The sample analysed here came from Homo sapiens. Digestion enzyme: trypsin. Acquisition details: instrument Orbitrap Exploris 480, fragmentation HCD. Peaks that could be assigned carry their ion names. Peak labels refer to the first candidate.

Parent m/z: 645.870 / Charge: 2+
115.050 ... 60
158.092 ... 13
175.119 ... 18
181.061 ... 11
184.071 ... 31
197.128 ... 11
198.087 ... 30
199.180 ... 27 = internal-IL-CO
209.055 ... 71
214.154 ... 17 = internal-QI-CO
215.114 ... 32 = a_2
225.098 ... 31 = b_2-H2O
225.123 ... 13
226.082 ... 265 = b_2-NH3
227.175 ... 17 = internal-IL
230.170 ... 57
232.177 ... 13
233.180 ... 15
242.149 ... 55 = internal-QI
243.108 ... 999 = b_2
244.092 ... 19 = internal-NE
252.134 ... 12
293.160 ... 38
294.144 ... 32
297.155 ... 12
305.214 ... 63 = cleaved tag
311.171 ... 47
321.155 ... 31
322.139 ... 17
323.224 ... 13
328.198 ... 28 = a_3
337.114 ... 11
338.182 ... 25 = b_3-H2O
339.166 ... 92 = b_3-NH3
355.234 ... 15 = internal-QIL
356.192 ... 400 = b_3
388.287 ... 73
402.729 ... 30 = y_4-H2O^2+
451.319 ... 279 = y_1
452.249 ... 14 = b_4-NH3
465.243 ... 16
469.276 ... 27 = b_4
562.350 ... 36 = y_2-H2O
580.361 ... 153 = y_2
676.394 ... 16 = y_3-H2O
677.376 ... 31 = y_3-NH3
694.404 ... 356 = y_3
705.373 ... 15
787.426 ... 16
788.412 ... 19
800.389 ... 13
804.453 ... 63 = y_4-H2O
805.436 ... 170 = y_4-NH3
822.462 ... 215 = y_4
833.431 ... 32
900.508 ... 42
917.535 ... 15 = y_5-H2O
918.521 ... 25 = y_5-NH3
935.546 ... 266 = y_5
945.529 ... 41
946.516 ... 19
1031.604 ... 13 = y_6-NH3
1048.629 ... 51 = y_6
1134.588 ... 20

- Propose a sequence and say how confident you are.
  * NQILQNEK(+304.21) - 0.99

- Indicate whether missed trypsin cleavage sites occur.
  There are none.